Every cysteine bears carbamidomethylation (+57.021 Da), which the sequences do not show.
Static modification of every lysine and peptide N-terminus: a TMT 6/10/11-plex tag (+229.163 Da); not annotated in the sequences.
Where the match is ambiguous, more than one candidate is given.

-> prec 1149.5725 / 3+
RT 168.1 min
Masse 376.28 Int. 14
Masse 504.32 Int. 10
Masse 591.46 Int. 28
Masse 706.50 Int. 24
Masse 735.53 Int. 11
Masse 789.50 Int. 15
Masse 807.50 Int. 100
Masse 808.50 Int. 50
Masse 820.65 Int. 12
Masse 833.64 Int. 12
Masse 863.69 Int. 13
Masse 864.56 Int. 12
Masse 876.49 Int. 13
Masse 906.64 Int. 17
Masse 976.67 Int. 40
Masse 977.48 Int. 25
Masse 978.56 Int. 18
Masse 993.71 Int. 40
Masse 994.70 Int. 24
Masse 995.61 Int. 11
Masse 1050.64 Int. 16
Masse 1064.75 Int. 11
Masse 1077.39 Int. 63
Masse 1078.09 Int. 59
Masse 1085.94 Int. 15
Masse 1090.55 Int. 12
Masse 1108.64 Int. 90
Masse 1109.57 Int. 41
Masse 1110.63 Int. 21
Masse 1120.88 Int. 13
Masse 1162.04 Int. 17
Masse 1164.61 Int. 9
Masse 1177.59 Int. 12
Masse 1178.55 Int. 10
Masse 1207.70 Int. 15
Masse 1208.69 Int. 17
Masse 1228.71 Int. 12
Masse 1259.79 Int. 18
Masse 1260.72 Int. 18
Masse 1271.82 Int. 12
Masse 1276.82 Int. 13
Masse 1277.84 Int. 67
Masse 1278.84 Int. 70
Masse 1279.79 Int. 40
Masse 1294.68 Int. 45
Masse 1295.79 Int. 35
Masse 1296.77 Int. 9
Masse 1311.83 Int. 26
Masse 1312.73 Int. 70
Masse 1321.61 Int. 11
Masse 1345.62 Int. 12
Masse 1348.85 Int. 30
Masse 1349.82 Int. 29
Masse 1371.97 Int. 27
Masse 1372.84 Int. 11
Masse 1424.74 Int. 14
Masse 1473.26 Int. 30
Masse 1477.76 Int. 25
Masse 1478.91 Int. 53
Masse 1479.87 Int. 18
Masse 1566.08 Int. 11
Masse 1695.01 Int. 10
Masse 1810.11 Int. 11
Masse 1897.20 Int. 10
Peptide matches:
1) LFSGTQISTIAESEDSQESVDSVTDSQK	confident
Modified residues: only the fixed ones
Elemental formula: C139[13C]8H238N34[15N]2O58
Monoisotopic mass: 3445.6990 Da
Error: -1.0 ppm
Share of listed intensity explained: 59%
Bond coverage: 17 of 27
Order taken from the database: L1-T5, S8-T9, S13-E18
What each peak is: {"376.28": "y1", "504.32": "y2", "591.46": "y3", "706.50": "y4", "735.53": "b5", "789.50": "y5-H2O", "807.50": "y5", "808.50": "y5 M+1", "863.69": "b6", "906.64": "y6", "976.67": "b7", "977.48": "b7 M+1", "993.71": "y7", "994.70": "y7 M+1", "1077.39": "b18^2", "1085.94": "y18^2", "1090.55": "y8-H2O", "1108.64": "y8", "1109.57": "y8 M+1", "1120.88": "b19^2", "1164.61": "b9", "1207.70": "y9", "1259.79": "b10-H2O", "1260.72": "b10-NH3", "1276.82": "y10-H2O", "1277.84": "b10", "1294.68": "y10", "1295.79": "y10 M+1", "1311.83": "b23-H2O^2", "1348.85": "b11", "1349.82": "b11 M+1", "1477.76": "b12"}

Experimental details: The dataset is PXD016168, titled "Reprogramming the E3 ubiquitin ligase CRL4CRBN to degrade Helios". This sample is of Homo sapiens origin. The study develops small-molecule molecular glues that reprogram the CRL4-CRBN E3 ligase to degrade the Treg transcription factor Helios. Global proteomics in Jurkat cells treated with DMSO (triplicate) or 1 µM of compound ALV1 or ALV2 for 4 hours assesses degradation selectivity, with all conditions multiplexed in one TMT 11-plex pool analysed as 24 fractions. Recorded for this sample: run type: fraction series; strain: Jurkat; material: cells; health: T-cell acute lymphoblastic leukemia cell line; time: 4 hours; tmt channels: vehicle (DMSO) x3, ALV1 1 µM, ALV2 1 µM; fraction: 21. The proteins were cleaved with trypsin. The fragmentation method was CID, and the measurements were made on Orbitrap Fusion Lumos. Fragments were measured at unit resolution, so match them within 0.5 m/z.